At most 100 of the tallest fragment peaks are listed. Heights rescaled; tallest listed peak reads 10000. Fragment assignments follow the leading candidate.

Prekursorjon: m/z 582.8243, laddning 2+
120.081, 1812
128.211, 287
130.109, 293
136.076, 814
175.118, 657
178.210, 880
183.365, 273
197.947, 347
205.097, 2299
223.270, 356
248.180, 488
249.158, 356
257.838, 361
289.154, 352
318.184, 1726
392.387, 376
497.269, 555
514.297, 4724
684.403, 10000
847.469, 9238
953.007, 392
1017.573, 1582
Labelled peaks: 684.403: y6; 847.469: y7; 514.297: y4; 205.097: b2; 120.081: imm. F; 318.184: b3; 1017.573: y9; 136.076: imm. Y; 175.118: y1; 497.269: y4-NH3
Proposed sequence: FGLYGLPLER
Assignment confidence: firm
PTMs: none
Calculated mass: 1163.6339 Da
Explained intensity: 88%
Cleavages seen: 6 of 9

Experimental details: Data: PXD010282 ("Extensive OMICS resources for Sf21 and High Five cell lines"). The study covers Spodoptera frugiperda and Trichoplusia ni. Experimental condition: strain: High Five; material: cells; extract: tryptic peptides, high pH reversed-phase prefractionated; method: MaxQuant Andromeda peak list, HCD FTMS. The digestion used trypsin. Multiply charged fragments may be listed at their singly charged m/z, since the data were charge-deconvoluted.